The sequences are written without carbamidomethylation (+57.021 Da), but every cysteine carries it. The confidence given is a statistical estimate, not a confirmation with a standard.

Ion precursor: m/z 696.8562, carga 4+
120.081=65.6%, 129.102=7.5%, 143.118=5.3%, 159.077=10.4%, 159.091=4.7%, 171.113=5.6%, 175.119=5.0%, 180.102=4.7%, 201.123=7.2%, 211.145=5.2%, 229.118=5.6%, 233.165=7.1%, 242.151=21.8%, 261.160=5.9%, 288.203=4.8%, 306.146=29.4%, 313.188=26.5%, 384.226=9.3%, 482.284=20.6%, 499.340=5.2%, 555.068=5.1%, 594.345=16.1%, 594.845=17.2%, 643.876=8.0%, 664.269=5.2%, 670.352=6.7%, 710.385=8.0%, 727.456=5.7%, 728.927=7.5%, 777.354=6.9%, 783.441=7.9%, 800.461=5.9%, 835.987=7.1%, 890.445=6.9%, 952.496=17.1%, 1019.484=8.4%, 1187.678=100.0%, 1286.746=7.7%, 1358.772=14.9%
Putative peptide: KANLDQLTNNIIM[Oxidation]EFANQEVGHLR
ID confidence: 90%
Could also be: n/a
Modifications: oxidation on M13; Molecular formula: C119H194N36O39S; Monoisotopic mass: 2783.4025 Da; Bonds covered: 6 of 23; Measured neutral mass: 2783.396 Da; Order not fixed by the main ion series: K1-Q6, T8-A16, N17-V20, G21-H22
Interpreted peaks:
- 175.12: y1
- 288.20: y2
- 482.28: y4
- 952.50: y8
- 670.35: b6
- 783.44: b7
- 120.08: imm(F)

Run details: Derived from Solanum lycopersicum. Sample conditions: strain: Micro-Tom; material: stamens from 10 mm floral buds. Proteolysis was carried out with trypsin. The mass spectrometer used for acquisition was Q Exactive.